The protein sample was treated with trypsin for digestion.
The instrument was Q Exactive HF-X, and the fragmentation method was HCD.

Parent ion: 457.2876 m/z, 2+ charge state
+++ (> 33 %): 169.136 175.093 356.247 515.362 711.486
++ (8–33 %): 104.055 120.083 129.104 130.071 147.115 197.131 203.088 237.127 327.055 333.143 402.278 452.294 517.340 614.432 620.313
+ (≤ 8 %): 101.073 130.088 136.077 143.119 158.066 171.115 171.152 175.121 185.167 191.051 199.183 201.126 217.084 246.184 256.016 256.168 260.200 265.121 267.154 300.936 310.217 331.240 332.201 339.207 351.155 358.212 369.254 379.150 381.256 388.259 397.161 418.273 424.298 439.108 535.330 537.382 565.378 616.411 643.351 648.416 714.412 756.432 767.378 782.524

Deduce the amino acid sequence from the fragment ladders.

Neutral precursor mass: 912.561 Da, from m/z 457.2876 at charge 2+.

y-ion ladder, read starting at the C-terminus, from H2O plus a proton (19.018):
y1 147.115: +128.097 = K
y2 260.200: +113.085 = L/I
y3 331.240: +71.040 = A
y4 402.278: +71.038 = A
y5 515.362: +113.084 = L/I
y6 614.432: +99.070 = V
y7 711.486: +97.054 = P
y8 782.524: +71.038 = A
Delta (MH+ - last y): 131.04 = M

Peptide matched to the spectrum: MAPVIAALK, computed mass 912.547 Da. The steps do not tell L from I, so the letters chosen there are not shown by the ladders.

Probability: 99%
Matched peaks: 356.247: y7 2+; 175.093: a2; 711.486: y7; 515.362: y5; 169.136: internal PV-CO; 197.131: internal PV; 104.055: Imm-M; 452.294: internal PVIAA; 614.432: y6; 147.115: y1; 203.088: b2; 129.104: y1-H2O; 402.278: y4; 310.217: internal PVI; 130.088: y1-NH3; 381.256: internal APVI; 331.240: y3; 782.524: y8; 260.200: y2; 256.168: internal IAA; 565.378: internal PVIAAL; 369.254: internal IAAL
Probably co-isolated: KTAGIGDIVVATVK, charge 3, m/z 457.95; its peaks: 246.184: y2; 358.212: b4; 418.273: y4; 517.340: y5; 616.411: y6; 643.351: b7; 756.432: b8